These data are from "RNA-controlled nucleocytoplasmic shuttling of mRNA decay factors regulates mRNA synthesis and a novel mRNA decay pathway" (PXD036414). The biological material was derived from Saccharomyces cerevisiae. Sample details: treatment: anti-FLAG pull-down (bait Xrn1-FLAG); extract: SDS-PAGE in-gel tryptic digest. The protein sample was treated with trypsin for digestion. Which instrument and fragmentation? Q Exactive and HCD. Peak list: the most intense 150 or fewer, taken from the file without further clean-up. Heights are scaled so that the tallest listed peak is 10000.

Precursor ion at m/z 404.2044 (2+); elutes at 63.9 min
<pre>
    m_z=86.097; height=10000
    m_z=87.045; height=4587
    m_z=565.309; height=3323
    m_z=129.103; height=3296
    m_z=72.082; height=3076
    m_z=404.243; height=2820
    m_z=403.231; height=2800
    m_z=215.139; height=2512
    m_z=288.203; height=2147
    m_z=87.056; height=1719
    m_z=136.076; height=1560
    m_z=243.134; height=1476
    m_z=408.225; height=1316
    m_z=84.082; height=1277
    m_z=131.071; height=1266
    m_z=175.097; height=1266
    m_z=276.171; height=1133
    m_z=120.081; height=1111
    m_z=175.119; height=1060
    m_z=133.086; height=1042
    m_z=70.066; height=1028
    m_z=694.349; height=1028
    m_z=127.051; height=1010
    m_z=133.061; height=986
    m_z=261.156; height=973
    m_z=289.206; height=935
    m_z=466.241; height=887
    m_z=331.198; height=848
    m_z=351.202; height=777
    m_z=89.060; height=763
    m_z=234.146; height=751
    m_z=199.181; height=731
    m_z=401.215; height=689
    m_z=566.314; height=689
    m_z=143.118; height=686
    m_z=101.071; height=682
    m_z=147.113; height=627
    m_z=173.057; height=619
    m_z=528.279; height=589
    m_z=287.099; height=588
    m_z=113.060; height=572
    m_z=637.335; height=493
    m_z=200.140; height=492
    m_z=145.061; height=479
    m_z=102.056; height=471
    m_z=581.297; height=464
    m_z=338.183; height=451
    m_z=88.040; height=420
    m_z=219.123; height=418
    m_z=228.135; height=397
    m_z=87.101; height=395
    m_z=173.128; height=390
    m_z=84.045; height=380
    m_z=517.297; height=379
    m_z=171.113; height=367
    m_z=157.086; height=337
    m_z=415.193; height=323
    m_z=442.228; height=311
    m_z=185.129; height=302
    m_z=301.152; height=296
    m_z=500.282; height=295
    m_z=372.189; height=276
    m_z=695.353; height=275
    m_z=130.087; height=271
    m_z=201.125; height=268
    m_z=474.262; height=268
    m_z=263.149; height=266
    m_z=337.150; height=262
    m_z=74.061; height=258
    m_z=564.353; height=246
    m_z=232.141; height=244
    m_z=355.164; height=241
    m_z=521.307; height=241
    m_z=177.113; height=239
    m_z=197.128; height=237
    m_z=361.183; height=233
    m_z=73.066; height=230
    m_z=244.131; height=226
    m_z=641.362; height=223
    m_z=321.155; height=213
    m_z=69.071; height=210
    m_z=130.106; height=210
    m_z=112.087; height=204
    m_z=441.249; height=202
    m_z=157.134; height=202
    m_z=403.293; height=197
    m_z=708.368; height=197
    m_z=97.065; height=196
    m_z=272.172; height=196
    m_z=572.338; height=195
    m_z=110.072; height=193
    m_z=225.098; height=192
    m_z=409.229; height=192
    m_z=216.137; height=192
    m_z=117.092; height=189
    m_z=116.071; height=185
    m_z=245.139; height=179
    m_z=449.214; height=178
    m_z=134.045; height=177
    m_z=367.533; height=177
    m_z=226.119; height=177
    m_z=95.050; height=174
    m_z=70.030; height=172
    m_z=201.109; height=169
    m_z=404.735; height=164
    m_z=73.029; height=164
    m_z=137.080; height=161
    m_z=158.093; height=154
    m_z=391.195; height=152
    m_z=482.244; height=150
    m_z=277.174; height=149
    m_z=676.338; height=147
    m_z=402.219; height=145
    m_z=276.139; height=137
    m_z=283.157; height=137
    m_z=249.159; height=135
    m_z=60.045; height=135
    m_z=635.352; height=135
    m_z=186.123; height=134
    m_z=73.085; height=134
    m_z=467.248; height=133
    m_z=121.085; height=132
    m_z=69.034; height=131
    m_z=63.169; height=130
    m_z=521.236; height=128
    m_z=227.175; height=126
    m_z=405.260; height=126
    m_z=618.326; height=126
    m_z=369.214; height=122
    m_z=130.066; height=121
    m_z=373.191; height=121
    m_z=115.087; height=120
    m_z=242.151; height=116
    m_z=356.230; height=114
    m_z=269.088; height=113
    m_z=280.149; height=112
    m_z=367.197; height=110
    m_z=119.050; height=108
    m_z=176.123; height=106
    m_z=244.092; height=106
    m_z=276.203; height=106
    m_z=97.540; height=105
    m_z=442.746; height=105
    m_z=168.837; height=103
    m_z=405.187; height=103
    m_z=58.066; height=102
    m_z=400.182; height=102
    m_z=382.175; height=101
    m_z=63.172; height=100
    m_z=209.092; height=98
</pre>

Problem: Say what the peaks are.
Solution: 133.061 is y1 | 261.156 is y2 | 408.225 is y3 | 521.307 is y4 | 635.352 is y5 | 173.057 is b2 | 287.099 is b3 | 400.182 is b4 | 244.131 is y2-NH3 | 391.195 is y3-NH3 | 618.326 is y5-NH3 | 269.088 is b3-H2O | 382.175 is b4-H2O | 145.061 is a2 | 372.189 is a4 | 84.082 is K-NH3 immonium | 86.097 is L/I immonium | 87.056 is N immonium | 88.040 is D immonium | 120.081 is F immonium | 87.101 is L/I immonium M+1 | 121.085 is F immonium M+1 | 373.191 is a4 M+1 | 409.229 is y3 M+1

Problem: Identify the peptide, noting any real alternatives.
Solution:
#1 GDNIFKN (confidence 95%)
Likely interfering peptide: NKGDILIQPSK, 3+, precursor 404.90. Ions: 147.113 is y1 | 234.146 is y2 | 331.198 is y3 | 415.193 is b4 | 528.279 is b5 | 572.338 is y5 | 641.362 is b6